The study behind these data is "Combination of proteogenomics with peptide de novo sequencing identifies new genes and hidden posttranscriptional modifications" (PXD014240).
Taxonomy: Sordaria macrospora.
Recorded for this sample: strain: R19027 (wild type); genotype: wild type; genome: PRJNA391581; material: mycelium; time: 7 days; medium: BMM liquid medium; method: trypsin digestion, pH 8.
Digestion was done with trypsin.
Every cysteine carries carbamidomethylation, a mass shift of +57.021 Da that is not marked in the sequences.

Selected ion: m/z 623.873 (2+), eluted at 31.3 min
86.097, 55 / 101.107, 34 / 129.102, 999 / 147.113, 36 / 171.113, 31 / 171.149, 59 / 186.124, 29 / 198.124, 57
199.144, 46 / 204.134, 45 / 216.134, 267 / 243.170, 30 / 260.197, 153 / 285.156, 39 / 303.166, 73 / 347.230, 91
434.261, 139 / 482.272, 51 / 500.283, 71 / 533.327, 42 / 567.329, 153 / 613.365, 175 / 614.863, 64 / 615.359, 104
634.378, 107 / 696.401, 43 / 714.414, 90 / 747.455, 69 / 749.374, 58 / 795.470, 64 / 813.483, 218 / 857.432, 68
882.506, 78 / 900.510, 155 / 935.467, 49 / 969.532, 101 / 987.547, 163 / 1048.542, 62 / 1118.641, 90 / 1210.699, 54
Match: KGNSLITVSSKL
Match probability: 99%
Matched intensity: 62%; Cleavages seen: 8 of 11; Protein match: Nitronate monooxygenase domain-containing protein (SMACR_01661, A0A8S9A171); Protein's organism: Sordaria macrospora; Neutral mass: 1245.731 Da
Matched peaks:
mz,ion
216.134,internal SK
813.483,b(8)+
613.365,b(6)+
987.547,b(10)+
900.510,b(9)+
260.197,y(2)+
434.261,y(4)+
634.378,y(6)+
615.359,p-NH3++
969.532,b(10)-H2O+
347.230,y(3)+
714.414,b(7)+
1118.641,y(11)+
882.506,b(9)-H2O+
303.166,internal SSK
500.283,b(5)+
747.455,y(7)+
795.470,b(8)-H2O+
614.863,p-H2O++
198.124,internal SK-H2O
86.097,L/I immonium
482.272,b(5)-H2O+
696.401,b(7)-H2O+
533.327,y(5)+
285.156,internal SSK-H2O
101.107,a(1)+
243.170,y(2)-NH3+
186.124,b(2)+